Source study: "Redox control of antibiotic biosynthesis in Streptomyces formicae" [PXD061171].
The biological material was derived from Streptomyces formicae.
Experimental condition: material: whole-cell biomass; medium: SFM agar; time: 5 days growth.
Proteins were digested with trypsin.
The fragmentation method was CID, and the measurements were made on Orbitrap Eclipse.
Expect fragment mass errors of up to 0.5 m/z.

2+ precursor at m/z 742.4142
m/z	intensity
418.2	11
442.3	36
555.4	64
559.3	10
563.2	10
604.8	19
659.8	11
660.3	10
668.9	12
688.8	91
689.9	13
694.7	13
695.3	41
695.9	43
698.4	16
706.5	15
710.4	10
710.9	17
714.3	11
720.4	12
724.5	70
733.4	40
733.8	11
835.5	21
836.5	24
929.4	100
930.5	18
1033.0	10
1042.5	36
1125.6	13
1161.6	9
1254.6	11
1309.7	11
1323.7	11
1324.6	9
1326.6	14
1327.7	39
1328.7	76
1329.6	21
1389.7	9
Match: [+304.2071]-HLPGSEAEIAR (0.99)
Modified residues: a TMTpro tag on the N-terminus; Molecular formula: C58[13C]7H107N17[15N]2O20; Explained intensity: 32%; Cleavages seen: 5 of 10; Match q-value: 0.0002
Interpreted peaks: 442.3 (b1), 555.4 (b2), 559.3 (y5), 733.4 (precursor-H2O++), 929.4 (y9), 930.5 (y9 13C), 1042.5 (y10), 1125.6 (b8), 1309.7 (b10)